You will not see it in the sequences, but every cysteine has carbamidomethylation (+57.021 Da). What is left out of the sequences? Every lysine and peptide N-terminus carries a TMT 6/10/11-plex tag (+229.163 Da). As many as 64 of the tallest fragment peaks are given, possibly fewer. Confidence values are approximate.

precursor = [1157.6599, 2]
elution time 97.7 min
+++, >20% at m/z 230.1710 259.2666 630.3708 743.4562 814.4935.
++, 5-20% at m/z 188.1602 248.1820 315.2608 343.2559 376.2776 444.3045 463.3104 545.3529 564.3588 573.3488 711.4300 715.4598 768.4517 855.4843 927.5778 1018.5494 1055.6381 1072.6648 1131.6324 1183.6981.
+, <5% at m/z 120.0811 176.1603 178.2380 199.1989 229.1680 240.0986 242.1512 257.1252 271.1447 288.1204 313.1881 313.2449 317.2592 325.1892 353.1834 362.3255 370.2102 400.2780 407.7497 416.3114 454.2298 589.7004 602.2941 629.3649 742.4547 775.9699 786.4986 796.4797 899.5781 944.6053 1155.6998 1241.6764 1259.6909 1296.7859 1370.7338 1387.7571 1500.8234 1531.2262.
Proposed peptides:
1. ITEGLALQQIYSGFTSK, 0.99
Chemical formula: C100[13C]8H174N22[15N]2O31; Source protein: Polyisoprenyl-teichoic acid--peptidoglycan teichoic acid transferase TagV (tagV, P96499); Location: 272-288; Species: Bacillus subtilis; Observed mass: 2313.305 Da; Order not fixed by the main ion series: none
Fragment matches:
y1: 376.2776
y2: 463.3104
y3: 564.3588
y4: 711.4300
y5: 768.4517
y6: 855.4843
y7: 1018.5494
y8: 1131.6324
y9: 1259.6909
y10: 1387.7571
b1: 343.2559
b2: 444.3045
b3: 573.3488
b4: 630.3708
b5: 743.4562
b6: 814.4935
b7: 927.5778
b8: 1055.6381
b9: 1183.6981
b10: 1296.7859
y9-H2O: 1241.6764
y10-NH3: 1370.7338
b6-H2O: 796.4797
a1: 315.2608
a2: 416.3114
a3: 545.3529
a5: 715.4598
a6: 786.4986
a7: 899.5781
a9: 1155.6998
int LQ: 242.1512
int QQ: 257.1252
int TEG: 288.1204
int ALQ: 313.1881
int LQQ: 370.2102
immonium F: 120.0811
tag ion: 230.1710

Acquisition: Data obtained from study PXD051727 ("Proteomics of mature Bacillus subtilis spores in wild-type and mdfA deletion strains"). The biological material was derived from Bacillus subtilis PY79. The sample: strain: PY79; material: mature spores; extract: high pH reversed-phase peptide fraction; fraction: 7. The digesting enzyme was trypsin. Tandem mass spectra were obtained on Orbitrap Fusion.